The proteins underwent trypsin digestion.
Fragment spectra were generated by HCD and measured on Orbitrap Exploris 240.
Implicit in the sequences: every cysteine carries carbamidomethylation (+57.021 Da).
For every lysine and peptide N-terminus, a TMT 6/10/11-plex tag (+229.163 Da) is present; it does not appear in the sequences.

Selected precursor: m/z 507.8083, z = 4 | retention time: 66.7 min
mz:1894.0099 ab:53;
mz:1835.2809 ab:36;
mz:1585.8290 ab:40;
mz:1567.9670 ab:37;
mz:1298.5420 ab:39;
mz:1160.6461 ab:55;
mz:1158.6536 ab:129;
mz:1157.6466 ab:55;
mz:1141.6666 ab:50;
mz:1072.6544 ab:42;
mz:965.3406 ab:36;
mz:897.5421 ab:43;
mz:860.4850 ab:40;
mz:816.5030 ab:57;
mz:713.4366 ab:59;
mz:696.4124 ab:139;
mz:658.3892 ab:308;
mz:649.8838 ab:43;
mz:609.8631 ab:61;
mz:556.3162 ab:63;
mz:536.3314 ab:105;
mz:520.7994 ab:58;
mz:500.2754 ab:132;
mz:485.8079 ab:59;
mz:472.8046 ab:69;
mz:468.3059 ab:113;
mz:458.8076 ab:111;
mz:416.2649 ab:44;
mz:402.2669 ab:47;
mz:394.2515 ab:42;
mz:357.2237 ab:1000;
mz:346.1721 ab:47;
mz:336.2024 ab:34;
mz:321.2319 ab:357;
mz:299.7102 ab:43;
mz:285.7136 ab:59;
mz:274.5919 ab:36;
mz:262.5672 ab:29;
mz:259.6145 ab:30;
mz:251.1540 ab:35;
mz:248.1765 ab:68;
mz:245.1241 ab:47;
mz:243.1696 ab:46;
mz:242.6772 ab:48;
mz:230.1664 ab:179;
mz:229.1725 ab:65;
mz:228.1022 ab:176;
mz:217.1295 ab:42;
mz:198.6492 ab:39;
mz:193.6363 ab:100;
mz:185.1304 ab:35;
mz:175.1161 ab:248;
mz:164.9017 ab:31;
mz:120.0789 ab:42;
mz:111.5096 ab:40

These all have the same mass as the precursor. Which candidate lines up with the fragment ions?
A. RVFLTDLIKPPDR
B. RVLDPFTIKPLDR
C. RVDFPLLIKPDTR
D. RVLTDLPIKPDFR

The answer is B. Per candidate, the matched b and y ions number 3 for A, 11 for B, 4 for C and 4 for D.

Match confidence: 99%
Identified fragments:
120.0789	imm. F
175.1161	y1
193.6363	b1^2+
217.1295	int PF-CO
230.1664	whole tag
243.1696	b2^2+
245.1241	int PF
299.7102	b3^2+
346.1721	int PFT
357.2237	b4^2+
468.3059	b2-NH3
485.8079	y6^2+
500.2754	y4
520.7994	b7-H2O^2+
536.3314	y7^2+
609.8631	y8^2+
658.3892	y9^2+
696.4124	b4-NH3
713.4366	b4
816.5030	int PFTIK